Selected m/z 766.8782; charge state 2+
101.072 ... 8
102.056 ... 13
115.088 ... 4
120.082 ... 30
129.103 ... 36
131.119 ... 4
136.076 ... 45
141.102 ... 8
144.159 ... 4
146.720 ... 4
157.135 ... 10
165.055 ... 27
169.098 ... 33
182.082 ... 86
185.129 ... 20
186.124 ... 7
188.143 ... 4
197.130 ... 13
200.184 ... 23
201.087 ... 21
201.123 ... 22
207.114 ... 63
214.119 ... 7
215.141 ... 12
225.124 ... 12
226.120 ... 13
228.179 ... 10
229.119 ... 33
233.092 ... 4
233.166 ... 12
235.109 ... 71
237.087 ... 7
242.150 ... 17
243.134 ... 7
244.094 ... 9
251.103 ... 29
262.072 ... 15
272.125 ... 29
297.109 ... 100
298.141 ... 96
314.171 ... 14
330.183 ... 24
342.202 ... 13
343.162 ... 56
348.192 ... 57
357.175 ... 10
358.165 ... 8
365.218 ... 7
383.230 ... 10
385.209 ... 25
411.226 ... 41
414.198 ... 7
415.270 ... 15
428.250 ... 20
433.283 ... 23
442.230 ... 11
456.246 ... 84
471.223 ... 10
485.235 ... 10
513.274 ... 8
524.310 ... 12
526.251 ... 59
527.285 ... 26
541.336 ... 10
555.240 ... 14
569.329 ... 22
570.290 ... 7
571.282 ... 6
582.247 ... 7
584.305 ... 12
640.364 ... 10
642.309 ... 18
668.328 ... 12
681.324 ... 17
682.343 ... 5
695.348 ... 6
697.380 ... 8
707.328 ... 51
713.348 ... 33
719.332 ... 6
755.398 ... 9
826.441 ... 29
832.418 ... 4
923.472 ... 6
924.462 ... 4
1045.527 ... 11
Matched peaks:
y1	182.082
y2	297.109
y6	707.328
b2	185.129
b4	385.209
b5	456.246
b6	569.329
b7	640.364
b8	697.380
b9	826.441
b10	923.472
a2	157.135
a5	428.250
a6	541.336
internal-IAG	242.150
internal-AAE	272.125
internal-EPA	298.141
internal-EAI	314.171
internal-AAEA	343.162
internal-PAEI	411.226
internal-PAEID	526.251
imm(E)	102.056
imm(Y)	136.076
Possible identities:
#1 IAAEAIAGEPAEIDY: 99%
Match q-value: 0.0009 | Precursor neutral mass: 1531.742 Da | Order not fixed by the main ion series: I1-A2, A3-E4, A11-I13

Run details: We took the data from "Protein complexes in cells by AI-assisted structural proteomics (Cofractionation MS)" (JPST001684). Taxon: Bacillus subtilis subsp. subtilis str. 168. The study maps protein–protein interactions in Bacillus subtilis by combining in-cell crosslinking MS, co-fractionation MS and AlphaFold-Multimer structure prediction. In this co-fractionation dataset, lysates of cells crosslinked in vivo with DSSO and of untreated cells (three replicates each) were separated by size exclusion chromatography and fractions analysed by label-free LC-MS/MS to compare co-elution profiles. Experimental condition: strain: 168. The protease used was trypsin. Acquisition instrument: Q Exactive.